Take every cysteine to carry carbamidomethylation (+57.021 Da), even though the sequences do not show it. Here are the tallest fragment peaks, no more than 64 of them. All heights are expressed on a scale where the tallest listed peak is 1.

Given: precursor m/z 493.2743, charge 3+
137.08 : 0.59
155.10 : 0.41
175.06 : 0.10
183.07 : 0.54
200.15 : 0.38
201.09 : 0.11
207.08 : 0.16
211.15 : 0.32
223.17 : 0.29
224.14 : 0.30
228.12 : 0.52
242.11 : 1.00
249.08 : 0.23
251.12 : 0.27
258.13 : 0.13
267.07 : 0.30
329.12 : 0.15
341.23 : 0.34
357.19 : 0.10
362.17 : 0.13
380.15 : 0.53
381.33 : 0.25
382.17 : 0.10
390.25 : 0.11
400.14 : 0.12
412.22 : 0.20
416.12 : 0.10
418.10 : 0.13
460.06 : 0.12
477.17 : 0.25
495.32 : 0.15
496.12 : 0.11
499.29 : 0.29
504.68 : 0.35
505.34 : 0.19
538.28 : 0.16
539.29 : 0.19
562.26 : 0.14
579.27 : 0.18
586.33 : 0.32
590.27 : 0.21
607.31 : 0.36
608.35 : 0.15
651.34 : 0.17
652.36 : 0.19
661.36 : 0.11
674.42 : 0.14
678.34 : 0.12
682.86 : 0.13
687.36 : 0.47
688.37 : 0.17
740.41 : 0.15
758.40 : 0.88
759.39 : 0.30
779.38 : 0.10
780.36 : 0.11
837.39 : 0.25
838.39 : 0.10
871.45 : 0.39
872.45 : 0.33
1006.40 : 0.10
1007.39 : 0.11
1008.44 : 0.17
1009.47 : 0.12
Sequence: LNLEHIATSSAVSK[+8.0142]
Reliability: very strong
PTMs: a heavy SILAC label on K14 | Monoisotopic mass: 1476.8028 Da | Backbone bonds with an ion: 11 of 13 | Source protein: Vacuolar protein sorting-associated protein 35 (VPS35, Q96QK1) | Residues: 383-396 | Taxon: Homo sapiens | Order not fixed by the main ion series: L3-E4, A11-V12
Peak identities:
  137.08 y1-18
  155.10 y1
  200.15 a2
  211.15 b2-17
  224.14 y2-18
  228.12 b2
  242.11 y2
  341.23 y3 or b3
  380.15 y8(2+) or y11(3+)
  412.22 y4
  499.29 y5
  504.68 y10(2+)
  579.27 a5
  586.33 y6
  590.27 b5-17
  607.31 b5
  608.35 b5 M+1
  682.86 y13(2+)
  687.36 y7
  688.37 y7 M+1
  740.41 y8-18
  758.40 y8
  759.39 y8 M+1
  871.45 y9

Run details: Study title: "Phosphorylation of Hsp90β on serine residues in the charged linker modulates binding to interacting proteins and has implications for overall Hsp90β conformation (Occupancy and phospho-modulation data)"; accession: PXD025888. Biological source: Homo sapiens. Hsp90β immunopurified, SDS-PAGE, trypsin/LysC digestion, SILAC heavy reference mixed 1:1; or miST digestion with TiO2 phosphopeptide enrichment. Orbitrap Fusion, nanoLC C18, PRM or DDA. Acquisition instrument: Orbitrap Fusion. Fragment masses are of low resolution, good to about 0.5 m/z.